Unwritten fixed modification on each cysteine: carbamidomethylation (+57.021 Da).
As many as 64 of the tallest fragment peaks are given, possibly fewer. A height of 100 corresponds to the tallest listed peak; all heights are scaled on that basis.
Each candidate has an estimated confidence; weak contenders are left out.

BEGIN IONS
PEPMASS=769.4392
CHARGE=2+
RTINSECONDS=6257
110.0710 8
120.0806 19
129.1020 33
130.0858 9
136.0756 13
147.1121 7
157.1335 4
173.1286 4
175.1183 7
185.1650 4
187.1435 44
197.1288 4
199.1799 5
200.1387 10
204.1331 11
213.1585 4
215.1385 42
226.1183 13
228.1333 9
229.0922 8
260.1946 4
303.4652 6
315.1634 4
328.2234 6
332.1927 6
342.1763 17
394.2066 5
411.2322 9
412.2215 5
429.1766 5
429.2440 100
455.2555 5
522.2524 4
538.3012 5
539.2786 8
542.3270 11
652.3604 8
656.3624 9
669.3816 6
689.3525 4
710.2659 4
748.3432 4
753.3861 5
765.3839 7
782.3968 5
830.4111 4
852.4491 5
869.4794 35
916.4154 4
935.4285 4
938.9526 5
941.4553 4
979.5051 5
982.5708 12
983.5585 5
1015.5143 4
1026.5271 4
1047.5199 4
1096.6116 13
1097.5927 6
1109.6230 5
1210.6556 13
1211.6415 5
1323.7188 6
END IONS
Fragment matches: 147.1121 y1, 204.1331 y2, 332.1927 y3, 429.2440 y4, 542.3270 y5, 656.3624 y6, 869.4794 y8, 982.5708 y9, 1096.6116 y10, 1210.6556 y11, 1323.7188 y12, 215.1385 b2, 328.2234 b3, 669.3816 b6, 1109.6230 b10, 129.1020 y1-H2O, 130.0858 y1-NH3, 315.1634 y3-NH3, 411.2322 y4-H2O, 412.2215 y4-NH3, 753.3861 y7-NH3, 852.4491 y8-NH3, 197.1288 b2-H2O, 538.3012 b5-H2O, 539.2786 b5-NH3, 652.3604 b6-NH3, 979.5051 b9-NH3, 187.1435 a2, 185.1650 int LV-CO, 200.1387 int LN-CO, 213.1585 int LV, 226.1183 int PQ, 228.1333 int LN, 229.0922 int NN, 342.1763 int LNN, 455.2555 int LLNN
Candidate sequences: {"TLLNNLVNNLPQGK": 0.99}
Elemental formula: C67H116N20O21
Theoretical neutral mass: 1536.8624 Da
Precursor error: +0.9 ppm
Backbone bonds with an ion: 11 of 13
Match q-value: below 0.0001
Protein match: Ribosomal RNA small subunit methyltransferase A (ksgA, A0ABM5M3K5)
Residues: 238-251
Species: Bacillus atrophaeus
Measured neutral mass: 1536.864 Da

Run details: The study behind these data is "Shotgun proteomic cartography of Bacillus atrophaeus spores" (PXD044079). Species sampled: Bacillus atrophaeus ATCC 9372. Sample conditions: strain: ATCC 9372; material: spores; extract: SDS-PAGE single band, trypsin digest. Proteolysis: trypsin. The instrument was Q Exactive HF.